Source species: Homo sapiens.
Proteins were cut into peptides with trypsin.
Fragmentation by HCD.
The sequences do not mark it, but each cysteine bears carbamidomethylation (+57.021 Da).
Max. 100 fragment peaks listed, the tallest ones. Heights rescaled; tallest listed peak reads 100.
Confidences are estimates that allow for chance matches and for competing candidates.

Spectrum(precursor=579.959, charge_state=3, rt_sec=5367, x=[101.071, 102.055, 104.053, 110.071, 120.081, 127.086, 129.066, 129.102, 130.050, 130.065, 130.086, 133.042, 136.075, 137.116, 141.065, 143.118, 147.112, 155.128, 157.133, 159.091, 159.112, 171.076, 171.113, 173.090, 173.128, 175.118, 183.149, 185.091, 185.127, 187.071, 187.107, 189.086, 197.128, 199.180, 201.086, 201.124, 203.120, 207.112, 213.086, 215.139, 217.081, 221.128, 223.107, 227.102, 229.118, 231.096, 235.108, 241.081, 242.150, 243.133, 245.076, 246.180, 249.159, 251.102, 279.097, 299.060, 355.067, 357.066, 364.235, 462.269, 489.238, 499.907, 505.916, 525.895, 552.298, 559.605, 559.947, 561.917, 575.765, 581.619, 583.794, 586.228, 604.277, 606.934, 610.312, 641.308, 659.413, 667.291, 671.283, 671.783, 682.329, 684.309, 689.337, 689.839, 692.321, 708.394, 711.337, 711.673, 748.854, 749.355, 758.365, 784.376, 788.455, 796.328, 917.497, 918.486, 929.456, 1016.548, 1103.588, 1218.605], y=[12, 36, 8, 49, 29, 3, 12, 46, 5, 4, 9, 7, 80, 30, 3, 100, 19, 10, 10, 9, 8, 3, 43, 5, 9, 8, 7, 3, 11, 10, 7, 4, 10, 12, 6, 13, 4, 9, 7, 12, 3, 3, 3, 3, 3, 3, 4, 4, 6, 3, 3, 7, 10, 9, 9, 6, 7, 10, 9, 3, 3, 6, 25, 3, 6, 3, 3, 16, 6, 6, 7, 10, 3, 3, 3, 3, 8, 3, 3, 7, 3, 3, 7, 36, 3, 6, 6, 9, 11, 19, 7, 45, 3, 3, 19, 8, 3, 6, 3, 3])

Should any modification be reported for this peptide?
Yes, this peptide has deamidation on N4.

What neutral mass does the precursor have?
The value is 1736.855 Da, the product of (m/z − 1.00728) and 3.

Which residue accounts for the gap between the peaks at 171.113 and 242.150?
The gap amounts to 71.037; the matching residue is alanine (A) at residue mass 71.037.

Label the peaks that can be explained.
y(1) +K at 147.112, y(2) +V at 246.180, y(3)++ +V at 173.128, y(6) +GEK at 659.413, y(7) +E at 788.455, y(8) +E at 917.497, y(9) +V at 1016.548, y(10) +S at 1103.588, y(10)++ at 552.298, y(11) +D at 1218.605, y(13)++ +N(deam)Y at 748.854, y(14)++ +A at 784.376, b(2) +AV at 171.113, b(3) +A at 242.150, y(1)-H2O at 129.102, y(1)-NH3 at 130.086, y(12)-H2O++ at 682.329, a(2) at 143.118, imm(E) at 102.055, imm(Y) at 136.075, y(13)++ isotope at 749.355

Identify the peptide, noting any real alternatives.
AVAN(deam)YDSVEEGEKVVK
Probability: 99%
Alternatives: none

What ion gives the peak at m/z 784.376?
m/z 784.376 = y(14)++; the last 14 residues (ANYDSVEEGEKVVK), charge 2+.